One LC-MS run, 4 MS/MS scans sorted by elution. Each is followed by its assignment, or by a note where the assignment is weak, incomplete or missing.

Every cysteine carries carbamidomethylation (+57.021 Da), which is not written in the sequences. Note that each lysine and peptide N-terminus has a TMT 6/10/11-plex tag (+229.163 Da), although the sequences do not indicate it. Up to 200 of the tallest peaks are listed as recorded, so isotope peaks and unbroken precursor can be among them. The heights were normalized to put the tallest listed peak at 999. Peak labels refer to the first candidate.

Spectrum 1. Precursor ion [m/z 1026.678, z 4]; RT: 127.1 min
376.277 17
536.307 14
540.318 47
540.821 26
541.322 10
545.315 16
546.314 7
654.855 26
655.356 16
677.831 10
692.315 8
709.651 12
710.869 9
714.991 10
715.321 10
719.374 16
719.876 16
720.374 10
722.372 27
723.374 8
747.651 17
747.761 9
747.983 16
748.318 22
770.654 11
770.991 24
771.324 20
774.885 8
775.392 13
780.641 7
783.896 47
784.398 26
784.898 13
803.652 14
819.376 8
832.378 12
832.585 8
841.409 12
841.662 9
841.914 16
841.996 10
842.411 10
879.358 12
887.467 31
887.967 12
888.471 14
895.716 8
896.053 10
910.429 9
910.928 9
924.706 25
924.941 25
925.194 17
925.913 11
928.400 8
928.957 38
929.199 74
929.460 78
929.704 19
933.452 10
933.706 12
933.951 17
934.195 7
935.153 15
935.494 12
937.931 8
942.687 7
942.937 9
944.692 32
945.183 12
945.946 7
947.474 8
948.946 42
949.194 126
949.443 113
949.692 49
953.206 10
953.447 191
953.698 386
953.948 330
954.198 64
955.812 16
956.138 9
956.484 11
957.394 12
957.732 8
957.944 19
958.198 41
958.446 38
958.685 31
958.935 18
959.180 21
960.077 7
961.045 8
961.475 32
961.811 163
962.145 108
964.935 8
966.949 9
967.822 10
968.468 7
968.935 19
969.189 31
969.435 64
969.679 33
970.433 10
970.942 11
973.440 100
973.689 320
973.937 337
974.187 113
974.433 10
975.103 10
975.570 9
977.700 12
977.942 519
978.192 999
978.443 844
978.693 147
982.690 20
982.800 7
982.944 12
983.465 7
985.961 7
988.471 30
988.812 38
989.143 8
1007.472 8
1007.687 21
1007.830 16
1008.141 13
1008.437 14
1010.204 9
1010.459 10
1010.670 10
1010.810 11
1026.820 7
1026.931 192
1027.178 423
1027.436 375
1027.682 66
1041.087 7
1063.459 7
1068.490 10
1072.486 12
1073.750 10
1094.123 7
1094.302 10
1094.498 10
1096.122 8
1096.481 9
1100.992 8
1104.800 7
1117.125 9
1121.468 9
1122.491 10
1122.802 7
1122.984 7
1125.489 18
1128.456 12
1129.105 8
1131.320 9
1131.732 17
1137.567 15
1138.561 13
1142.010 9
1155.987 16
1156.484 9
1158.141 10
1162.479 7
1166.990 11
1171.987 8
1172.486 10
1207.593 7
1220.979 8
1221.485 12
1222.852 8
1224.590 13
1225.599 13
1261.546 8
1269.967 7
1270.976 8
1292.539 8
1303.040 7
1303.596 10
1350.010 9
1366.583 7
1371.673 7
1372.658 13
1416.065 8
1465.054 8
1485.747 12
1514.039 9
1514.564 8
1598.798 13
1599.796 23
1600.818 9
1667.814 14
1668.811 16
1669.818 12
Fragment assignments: y1 +K (376.277), y2 +C (536.307), y4 +GE (722.372), y5 2+ +K (540.318), y7 2+ +ND (654.855), y8 2+ +E (719.374), y9 2+ +E (783.896), y10 2+ +D (841.409), b3 +VTD (545.315), b6 +LND (887.467), b8 +SY (1137.567), b9 +S (1224.590), b10 +F (1371.673), b12 +LN (1598.798), b16 2+ (1128.456), y8-NH3 2+ (710.869), y9-H2O 2+ (774.885), y9-NH3 2+ (775.392), b7-H2O (956.484), b13-H3PO4 (1667.814), y5 2+ iso1 (540.821), y5 2+ iso2 (541.322), b3 iso1 (546.314), y7 2+ iso1 (655.356), y8 2+ iso1 (719.876), y8 2+ iso2 (720.374), y4 iso1 (723.374), y9 2+ iso1 (784.398), y9 2+ iso2 (784.898), y10 2+ iso1 (841.914), y10 2+ iso2 (842.411), b6 iso1 (888.471), b8 iso1 (1138.561), b9 iso1 (1225.599), b12 iso1 (1599.796), b13-H3PO4 iso1 (1668.811), b13-H3PO4 iso2 (1669.818)
Call: VTDLNDSYSFLNS[Phospho]S[Phospho]RS[Phospho]S[Phospho]DEENDKGECK
Confidence: 70%
Alternatives: n/a

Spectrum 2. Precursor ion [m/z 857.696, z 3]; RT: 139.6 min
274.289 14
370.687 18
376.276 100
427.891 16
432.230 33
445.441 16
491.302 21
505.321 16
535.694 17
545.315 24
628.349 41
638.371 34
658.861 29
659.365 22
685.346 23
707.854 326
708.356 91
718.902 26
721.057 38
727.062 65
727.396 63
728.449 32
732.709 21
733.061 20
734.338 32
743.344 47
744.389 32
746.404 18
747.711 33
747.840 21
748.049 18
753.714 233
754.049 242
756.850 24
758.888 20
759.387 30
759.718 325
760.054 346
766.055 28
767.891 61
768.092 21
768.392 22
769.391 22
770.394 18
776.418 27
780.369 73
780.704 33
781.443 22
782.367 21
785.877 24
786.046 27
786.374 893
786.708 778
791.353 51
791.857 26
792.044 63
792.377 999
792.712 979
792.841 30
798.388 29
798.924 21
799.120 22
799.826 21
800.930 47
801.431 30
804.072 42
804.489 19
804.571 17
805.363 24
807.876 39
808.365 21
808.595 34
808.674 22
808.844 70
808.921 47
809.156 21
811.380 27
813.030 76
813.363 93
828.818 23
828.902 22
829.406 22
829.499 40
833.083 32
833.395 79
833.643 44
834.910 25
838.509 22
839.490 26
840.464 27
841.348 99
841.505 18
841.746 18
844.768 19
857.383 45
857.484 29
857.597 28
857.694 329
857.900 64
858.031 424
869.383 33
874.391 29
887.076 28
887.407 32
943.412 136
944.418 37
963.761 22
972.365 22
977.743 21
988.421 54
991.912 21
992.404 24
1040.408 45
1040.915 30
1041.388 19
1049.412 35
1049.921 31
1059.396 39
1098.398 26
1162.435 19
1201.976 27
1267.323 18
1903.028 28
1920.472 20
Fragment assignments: y1 +K (376.276), y2 +D (491.302), y3 +F (638.371), y4 +S[Phospho] (805.363), y5 +S[Phospho] (972.365), y6 +S (1059.396), b2 +SD (432.230), b3 +L (545.315), b5 +T[Phospho]D (841.348), b6 +F (988.421), b8 2+ +S[Phospho]K (756.850), b13 2+ (1098.398), y5-H3PO4 (874.391), y6-H2O (1041.388), y8-H3PO4 2+ (743.344), b4-H3PO4 (628.349), b8-H3PO4 2+ (707.854), b8-H2O 2+ (747.840), b9-H2O 2+ (791.353), b12-H3PO4 2+ (991.912), b13-H3PO4 2+ (1049.412), a5 (813.363), parent 3+ (857.694), b8-H3PO4 2+ iso1 (708.356), b9-H2O 2+ iso1 (791.857), parent 3+ iso1 (858.031), b13-H3PO4 2+ iso1 (1049.921)
Call: SDLT[Phospho]DFS[Phospho]KSS[Phospho]S[Phospho]FDK
Confidence: 60%
Alternatives: SDLT[Phospho]DFS[Phospho]KS[Phospho]SS[Phospho]FDK (35%)

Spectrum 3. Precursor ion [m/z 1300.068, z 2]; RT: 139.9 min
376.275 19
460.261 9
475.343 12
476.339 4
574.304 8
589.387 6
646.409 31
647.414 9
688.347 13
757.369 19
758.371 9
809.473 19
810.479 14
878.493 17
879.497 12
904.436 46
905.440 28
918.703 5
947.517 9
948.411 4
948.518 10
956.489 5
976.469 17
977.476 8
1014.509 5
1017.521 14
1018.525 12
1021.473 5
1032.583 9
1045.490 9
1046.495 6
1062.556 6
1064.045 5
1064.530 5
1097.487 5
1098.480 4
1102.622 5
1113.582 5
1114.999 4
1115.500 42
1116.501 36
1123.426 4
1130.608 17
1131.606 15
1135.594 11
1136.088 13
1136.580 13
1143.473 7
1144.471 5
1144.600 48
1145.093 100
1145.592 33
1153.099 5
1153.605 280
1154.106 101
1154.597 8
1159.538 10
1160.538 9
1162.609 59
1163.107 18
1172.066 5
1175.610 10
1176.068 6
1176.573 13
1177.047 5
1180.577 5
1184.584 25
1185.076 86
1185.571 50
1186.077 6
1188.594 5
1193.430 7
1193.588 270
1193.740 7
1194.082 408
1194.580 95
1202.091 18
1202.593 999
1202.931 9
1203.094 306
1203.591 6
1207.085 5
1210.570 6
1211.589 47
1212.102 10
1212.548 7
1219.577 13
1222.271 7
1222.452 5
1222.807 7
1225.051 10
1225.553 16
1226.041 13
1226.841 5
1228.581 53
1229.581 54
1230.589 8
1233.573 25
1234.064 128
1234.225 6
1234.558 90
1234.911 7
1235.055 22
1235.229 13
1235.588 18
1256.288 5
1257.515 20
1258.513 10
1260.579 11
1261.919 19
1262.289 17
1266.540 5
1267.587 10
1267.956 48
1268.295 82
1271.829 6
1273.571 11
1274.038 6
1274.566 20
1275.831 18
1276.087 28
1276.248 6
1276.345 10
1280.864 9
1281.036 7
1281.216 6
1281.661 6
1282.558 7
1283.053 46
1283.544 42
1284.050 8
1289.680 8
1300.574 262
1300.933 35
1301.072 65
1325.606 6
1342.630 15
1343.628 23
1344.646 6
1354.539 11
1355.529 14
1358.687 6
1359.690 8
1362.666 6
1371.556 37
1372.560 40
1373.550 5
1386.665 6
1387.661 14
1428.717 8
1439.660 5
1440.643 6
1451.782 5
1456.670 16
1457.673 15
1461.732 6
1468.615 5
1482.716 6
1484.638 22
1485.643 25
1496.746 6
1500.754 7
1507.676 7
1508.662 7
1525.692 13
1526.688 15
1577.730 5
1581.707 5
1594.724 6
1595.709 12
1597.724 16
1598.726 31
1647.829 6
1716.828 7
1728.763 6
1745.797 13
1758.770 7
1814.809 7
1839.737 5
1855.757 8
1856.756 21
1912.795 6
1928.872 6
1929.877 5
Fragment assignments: y1 +K (376.275), y2 +V (475.343), y3 +N (589.387), y4 +G (646.409), y5 +Y (809.473), y6 +S[Phospho] (976.469), y7 +S[Phospho] (1143.473), y8 +N (1257.515), y9 +N (1371.556), y10 +L (1484.638), y11 +L (1597.724), b2 +TE (460.261), b3 +N (574.304), b4 +N (688.347), b7 +S[Phospho]FL (1115.500), b8 +L (1228.581), b9 +N (1342.630), b10 +N (1456.670), y6-H3PO4 (878.493), y7-H3PO4 (1045.490), y8-H3PO4 (1159.538), y9-H3PO4 (1273.571), y9-NH3 (1354.539), y10-H3PO4 (1386.665), b5-H3PO4 (757.369), b6-H3PO4 (904.436), b7-H3PO4 (1017.521), b7-H2O (1097.487), b8-H3PO4 (1130.608), b8-H2O (1210.570), b9-NH3 (1325.606), b10-H3PO4 (1358.687), b11-H3PO4 (1525.692), b13-H3PO4 (1855.757), y4 iso1 (647.414), b5-H3PO4 iso1 (758.371), y5 iso1 (810.479), y6-H3PO4 iso1 (879.497), b6-H3PO4 iso1 (905.440), y6 iso1 (977.476), b7-H3PO4 iso1 (1018.525), y7-H3PO4 iso1 (1046.495), b7 iso1 (1116.501), b8-H3PO4 iso1 (1131.606), y7 iso1 (1144.471), y8-H3PO4 iso1 (1160.538), b8 iso1 (1229.581), b8 iso2 (1230.589), y8 iso1 (1258.513), b9 iso1 (1343.628), b10-H3PO4 iso1 (1359.690), y9 iso1 (1372.560), b10 iso1 (1457.673), y10 iso1 (1485.643), b11-H3PO4 iso1 (1526.688), y11 iso1 (1598.726)
Call: TENNS[Phospho]FLLNNS[Phospho]S[Phospho]YGNVK
Confidence: 95%
Alternatives: n/a

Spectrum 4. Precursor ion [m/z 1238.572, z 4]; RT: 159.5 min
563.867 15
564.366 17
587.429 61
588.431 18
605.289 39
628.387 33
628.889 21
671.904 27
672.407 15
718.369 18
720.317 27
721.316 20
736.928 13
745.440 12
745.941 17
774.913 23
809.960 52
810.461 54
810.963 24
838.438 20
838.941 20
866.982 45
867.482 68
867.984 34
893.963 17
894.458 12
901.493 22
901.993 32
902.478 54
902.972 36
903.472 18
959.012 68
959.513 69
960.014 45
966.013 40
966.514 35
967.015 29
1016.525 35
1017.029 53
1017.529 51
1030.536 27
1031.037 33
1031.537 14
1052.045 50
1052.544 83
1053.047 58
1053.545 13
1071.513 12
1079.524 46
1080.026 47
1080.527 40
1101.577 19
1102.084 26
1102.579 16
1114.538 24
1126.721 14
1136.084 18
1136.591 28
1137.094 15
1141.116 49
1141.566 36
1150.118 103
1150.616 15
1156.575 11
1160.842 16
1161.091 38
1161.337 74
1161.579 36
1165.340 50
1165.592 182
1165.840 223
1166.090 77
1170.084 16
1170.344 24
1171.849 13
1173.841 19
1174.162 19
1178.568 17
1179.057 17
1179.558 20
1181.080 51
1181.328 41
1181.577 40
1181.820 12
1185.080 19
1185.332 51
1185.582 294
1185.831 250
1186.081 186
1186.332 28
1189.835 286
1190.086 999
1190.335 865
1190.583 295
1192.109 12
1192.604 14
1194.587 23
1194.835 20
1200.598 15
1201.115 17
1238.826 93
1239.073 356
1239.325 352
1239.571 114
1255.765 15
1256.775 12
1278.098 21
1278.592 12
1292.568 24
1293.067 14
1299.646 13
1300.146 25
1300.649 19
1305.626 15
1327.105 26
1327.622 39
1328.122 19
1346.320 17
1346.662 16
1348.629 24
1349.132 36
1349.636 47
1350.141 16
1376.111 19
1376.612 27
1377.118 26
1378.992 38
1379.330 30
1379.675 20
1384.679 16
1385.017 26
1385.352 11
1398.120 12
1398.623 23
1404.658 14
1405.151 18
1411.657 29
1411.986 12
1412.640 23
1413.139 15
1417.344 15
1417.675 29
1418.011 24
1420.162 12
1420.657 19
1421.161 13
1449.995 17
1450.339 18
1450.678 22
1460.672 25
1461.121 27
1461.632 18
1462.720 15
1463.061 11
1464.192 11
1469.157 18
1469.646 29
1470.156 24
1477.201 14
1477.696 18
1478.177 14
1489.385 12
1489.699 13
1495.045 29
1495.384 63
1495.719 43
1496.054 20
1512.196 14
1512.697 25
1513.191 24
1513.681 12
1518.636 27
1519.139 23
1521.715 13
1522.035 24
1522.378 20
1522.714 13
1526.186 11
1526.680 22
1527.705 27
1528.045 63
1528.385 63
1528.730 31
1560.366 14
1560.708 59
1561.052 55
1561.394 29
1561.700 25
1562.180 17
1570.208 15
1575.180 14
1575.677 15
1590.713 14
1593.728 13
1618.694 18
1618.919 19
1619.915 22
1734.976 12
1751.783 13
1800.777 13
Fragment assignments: y5 (605.289), y6 +D (720.317), y12 2+ (838.438), y14 2+ +IQ (959.012), y15 2+ +D (1016.525), y16 2+ +A (1052.045), y17 2+ +V (1101.577), y18 2+ +S[Phospho] (1185.080), b1 +K (587.429), b6 (1126.721), b6 2+ (563.867), b7 +E (1255.765), b7 2+ (628.387), b8 2+ +S (671.904), b9 2+ +F (745.440), b10 +E (1618.919), b10 2+ (809.960), b11 2+ +N (866.982), b14 2+ +S[Phospho]EE (1079.524), y13-NH3 2+ (893.963), y18-H3PO4 2+ (1136.084), y21-H3PO4 2+ (1348.629), b9-NH3 2+ (736.928), b12-H3PO4 2+ (901.493), b13-H3PO4 2+ (966.013), b14-H3PO4 2+ (1030.536), b19-H3PO4 2+ (1376.111), b6 2+ iso1 (564.366), b1 iso1 (588.431), b7 2+ iso1 (628.889), b8 2+ iso1 (672.407), y6 iso1 (721.316), b9 2+ iso1 (745.941), b10 2+ iso1 (810.461), b10 2+ iso2 (810.963), y12 2+ iso1 (838.941), b11 2+ iso1 (867.482), b11 2+ iso2 (867.984), y13-NH3 2+ iso1 (894.458), b12-H3PO4 2+ iso1 (901.993), y14 2+ iso1 (959.513), y14 2+ iso2 (960.014), b13-H3PO4 2+ iso1 (966.514), b13-H3PO4 2+ iso2 (967.015), y15 2+ iso1 (1017.029), y15 2+ iso2 (1017.529), b14-H3PO4 2+ iso1 (1031.037), b14-H3PO4 2+ iso2 (1031.537), y16 2+ iso1 (1052.544), y16 2+ iso2 (1053.047), y16 2+ iso3 (1053.545), b14 2+ iso1 (1080.026), b14 2+ iso2 (1080.527), y17 2+ iso1 (1102.084), y17 2+ iso2 (1102.579), y18-H3PO4 2+ iso1 (1136.591), y18-H3PO4 2+ iso2 (1137.094), b7 iso1 (1256.775), y21-H3PO4 2+ iso1 (1349.132), y21-H3PO4 2+ iso2 (1349.636), y21-H3PO4 2+ iso3 (1350.141), b19-H3PO4 2+ iso1 (1376.612), b19-H3PO4 2+ iso2 (1377.118), b10 iso1 (1619.915)
Call: KPLSIEESFENS[Phospho]EES[Phospho]EES[Phospho]VADIQQLEEKVDESDVR
Confidence: 98%
Alternatives: n/a

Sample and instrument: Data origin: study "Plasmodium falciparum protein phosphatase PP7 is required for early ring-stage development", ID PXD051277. Derived from Plasmodium falciparum 3D7. Sample conditions: strain: 3D7 DiCre PP7-HA:loxP; material: schizonts (saponin-lysed parasite pellet); medium: RPMI 1640 with Albumax II in human erythrocytes; extract: SMOAC phosphopeptide enrichment, basic reversed-phase fractionation; tmt channels: vehicle (DMSO) vs rapamycin-induced PP7 disruption, 5 each; fraction: fraction 4. Enzymatic digestion was performed using trypsin. The instrument in this experiment was Orbitrap Eclipse; ions were fragmented by CID.